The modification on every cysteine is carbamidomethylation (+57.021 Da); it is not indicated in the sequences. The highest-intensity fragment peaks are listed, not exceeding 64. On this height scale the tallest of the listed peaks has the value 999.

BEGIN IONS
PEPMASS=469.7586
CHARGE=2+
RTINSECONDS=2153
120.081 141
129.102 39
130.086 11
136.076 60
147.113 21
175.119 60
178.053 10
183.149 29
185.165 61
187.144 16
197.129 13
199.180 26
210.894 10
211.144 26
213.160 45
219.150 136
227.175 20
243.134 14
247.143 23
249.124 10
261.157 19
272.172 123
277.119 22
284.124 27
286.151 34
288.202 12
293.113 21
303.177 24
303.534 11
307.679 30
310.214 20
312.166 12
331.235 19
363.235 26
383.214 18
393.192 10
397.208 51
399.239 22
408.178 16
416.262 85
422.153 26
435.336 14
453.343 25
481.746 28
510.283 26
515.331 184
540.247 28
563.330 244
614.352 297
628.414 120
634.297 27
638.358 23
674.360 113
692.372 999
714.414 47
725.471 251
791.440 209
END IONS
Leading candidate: FVEFLQR (99%)
Modifications: none
Chemical formula: C45H67N11O11
Precursor error: +0.5 ppm
Explained intensity: 53%
Bond coverage: 6 of 6
Protein: Importin subunit alpha (CHLRE_04g215850v5, A8J9Q1)
Protein's organism: Chlamydomonas reinhardtii
Residues whose order the peaks leave open: none
Fragment matches: 120.081 [immonium F] | 175.119 [y1] | 219.150 [a2] | 247.143 [b2] | 249.124 [int. EF-CO] | 277.119 [int. EF] | 286.151 [y2-NH3] | 303.177 [y2] | 399.239 [y3-NH3] | 416.262 [y3] | 563.330 [y4] | 674.360 [y5-H2O] | 692.372 [y5] | 791.440 [y6]

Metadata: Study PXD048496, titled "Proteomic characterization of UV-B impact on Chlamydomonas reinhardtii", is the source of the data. The sample material stems from Chlamydomonas reinhardtii. Recorded for this sample: material: cells, membrane-enriched pellet; treatment: control (UV-B blocked); time: 16 h; medium: High Salt Medium. Digest: trypsin. The experiment used Q Exactive HF as its mass spectrometer.